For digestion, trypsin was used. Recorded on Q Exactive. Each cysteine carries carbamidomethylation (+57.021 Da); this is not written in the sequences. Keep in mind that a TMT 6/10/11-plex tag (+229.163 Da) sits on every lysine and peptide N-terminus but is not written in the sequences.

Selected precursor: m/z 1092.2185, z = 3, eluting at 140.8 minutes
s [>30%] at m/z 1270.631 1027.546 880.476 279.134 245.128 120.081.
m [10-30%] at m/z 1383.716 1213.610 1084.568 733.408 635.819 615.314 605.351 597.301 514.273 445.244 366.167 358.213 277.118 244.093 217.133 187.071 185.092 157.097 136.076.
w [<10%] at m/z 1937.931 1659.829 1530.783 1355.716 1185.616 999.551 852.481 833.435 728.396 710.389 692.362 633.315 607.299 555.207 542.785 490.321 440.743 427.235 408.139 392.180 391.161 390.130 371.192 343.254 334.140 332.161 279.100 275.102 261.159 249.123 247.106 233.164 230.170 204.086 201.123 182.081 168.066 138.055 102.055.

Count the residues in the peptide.
26 residues long.

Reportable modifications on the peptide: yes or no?
No modifications to list.

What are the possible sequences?
LFDQFFGEGLFEYDLLPFLSSTISPY
How sure: firm
Also possible: none in contention

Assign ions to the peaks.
[(279.134, "y2"), (120.081, "F immonium"), (880.476, "b5"), (1270.631, "b9"), (245.128, "int PF"), (1027.546, "b6"), (733.408, "b4"), (605.351, "b3"), (1383.716, "b10"), (277.118, "int FE"), (217.133, "int PF-CO"), (1213.610, "b8"), (366.167, "y3"), (358.213, "int LPF"), (157.097, "int SP-CO"), (244.093, "int DQ"), (136.076, "Y immonium"), (185.092, "int SP"), (445.244, "int PFLS"), (1084.568, "b7"), (187.071, "int GE"), (249.123, "int FE-CO"), (201.123, "int LS"), (555.207, "int FEYD"), (1530.783, "b11"), (182.081, "y1"), (343.254, "b1"), (391.161, "int FDQ"), (852.481, "a5"), (230.170, "cleaved tag"), (490.321, "b2"), (999.551, "a6"), (1355.716, "a10"), (334.140, "int FGE"), (1659.829, "b12"), (279.100, "int YD"), (233.164, "int LF-CO"), (408.139, "int EYD"), (261.159, "int LF"), (390.130, "int EYD-H2O"), (1937.931, "b14"), (392.180, "int YDL"), (1185.616, "a8"), (102.055, "E immonium")]

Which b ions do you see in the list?
b1, b2, b3, b4, b5, b6, b7, b8, b9, b10, b11, b12 and b14.

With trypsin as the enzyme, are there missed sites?
No site was missed.

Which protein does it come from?
Alpha-crystallin A chain (CRYAA, P02470), residues 22 to 47.